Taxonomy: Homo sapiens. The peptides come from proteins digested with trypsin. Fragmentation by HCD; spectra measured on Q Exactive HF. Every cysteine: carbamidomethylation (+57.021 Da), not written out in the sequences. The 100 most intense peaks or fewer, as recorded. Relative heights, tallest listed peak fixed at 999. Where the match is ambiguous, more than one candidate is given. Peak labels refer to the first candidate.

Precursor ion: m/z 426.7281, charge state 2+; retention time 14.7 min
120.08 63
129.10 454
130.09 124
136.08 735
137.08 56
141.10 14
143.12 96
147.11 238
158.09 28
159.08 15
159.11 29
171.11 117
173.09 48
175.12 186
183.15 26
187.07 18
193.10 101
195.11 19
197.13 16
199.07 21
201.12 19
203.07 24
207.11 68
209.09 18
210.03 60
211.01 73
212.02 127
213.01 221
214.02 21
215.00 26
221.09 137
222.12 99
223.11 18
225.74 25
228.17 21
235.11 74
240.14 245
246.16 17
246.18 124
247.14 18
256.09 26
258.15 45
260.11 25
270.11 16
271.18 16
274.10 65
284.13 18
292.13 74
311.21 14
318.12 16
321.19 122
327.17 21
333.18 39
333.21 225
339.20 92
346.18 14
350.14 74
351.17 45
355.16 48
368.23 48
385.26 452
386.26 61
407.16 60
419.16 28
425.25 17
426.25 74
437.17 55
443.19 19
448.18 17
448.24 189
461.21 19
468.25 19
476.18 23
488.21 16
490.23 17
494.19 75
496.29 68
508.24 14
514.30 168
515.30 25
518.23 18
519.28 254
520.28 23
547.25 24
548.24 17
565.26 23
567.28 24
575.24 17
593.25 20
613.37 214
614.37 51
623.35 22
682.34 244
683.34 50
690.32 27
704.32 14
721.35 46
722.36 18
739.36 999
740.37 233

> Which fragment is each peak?
y1 +K at 147.11, y2 +V at 246.18, y3 +S at 333.21, y4 +D at 448.24, y5 +A at 519.28, y6 +Y at 682.34, y7 +G at 739.36, b2 +IG at 171.11, y1-H2O at 129.10, y1-NH3 at 130.09, y2-H2O at 228.17, y7-H2O at 721.35, a2 at 143.12, int(AD-CO) at 159.08, int(AD) at 187.07, int(GY-CO) at 193.10, int(DS) at 203.07, int(YA-CO) at 207.11, int(GY) at 221.09, int(YA) at 235.11, int(ADS-H2O) at 256.09, int(ADS) at 274.10, int(GYA) at 292.13, int(YAD) at 350.14, int(GYAD) at 407.16, int(YADS) at 437.17, Y immonium at 136.08, Y immonium isotope at 137.08, y5 isotope at 520.28, y6 isotope at 683.34, y7-H2O isotope at 722.36, y7 isotope at 740.37

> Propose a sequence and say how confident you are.
IGYADSVK
Reliability: firm
Alternatives: -